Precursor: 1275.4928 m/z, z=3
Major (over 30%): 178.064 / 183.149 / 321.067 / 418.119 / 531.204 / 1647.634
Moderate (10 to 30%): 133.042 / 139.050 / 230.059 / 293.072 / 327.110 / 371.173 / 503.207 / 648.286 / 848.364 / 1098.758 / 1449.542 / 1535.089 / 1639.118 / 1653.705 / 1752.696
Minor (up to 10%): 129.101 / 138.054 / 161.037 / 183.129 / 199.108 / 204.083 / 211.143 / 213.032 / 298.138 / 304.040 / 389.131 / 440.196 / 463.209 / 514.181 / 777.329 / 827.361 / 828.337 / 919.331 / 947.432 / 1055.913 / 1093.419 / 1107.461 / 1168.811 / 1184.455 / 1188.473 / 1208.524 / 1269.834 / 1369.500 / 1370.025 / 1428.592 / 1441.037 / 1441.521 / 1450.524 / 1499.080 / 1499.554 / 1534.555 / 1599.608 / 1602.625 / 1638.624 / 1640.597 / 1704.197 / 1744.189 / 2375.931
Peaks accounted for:
- y3 +C[+57.0215]QR, 463.21
- y5 +GQ, 648.29
- y6 +E, 777.33
- y7 +A, 848.36
- y8 +V, 947.43
- y9 +C[+57.0215], 1107.46
- y10 +T, 1208.52
- y12 +GY, 1428.59
- y14 +PQ, 1653.71
- y14^2, 827.36
- y17^2 +HC[+57.0215]C[+57.0215], 1055.91
- y19 +HQ, 2375.93
- y19^2, 1188.47
- y24^2, 1499.08
- y27^2 +PEA, 1647.63
- y29^2 +PI, 1752.70
- b2 +C[+57.0215]C[+57.0215], 321.07
- b3 +P, 418.12
- b4 +I, 531.20
- b7 +PEA, 828.34
- y27-18^2, 1638.62
- y27-17^2, 1639.12
- y29-17^2, 1744.19
- a1, 133.04
- a2, 293.07
- a4, 503.21
- int. PI-28, 183.15
- int. PI, 211.14
- int. PEA, 298.14
- int. C[+57.0215]PI, 371.17
Leading candidate: C[+57.0215]C[+57.0215]PIPEAVC[+57.0215]C[+57.0215]SDHQHC[+57.0215]C[+57.0215]PQGYTC[+57.0215]VAEGQC[+57.0215]QR - confident, 99%
Formula: C149H230N50O53S8; Calculated mass: 3823.4605 Da; From protein: Progranulin (GRN, P28799); Neutral mass: 3823.457 Da

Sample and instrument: The sample under study is from Homo sapiens. Experimental condition: material: urine; clinical group: healthy; extract: endogenous peptide fraction (ultrafiltrate); fraction: fraction 7-9; method: LC-MS/MS, Q Exactive. Fragmentation was done with HCD.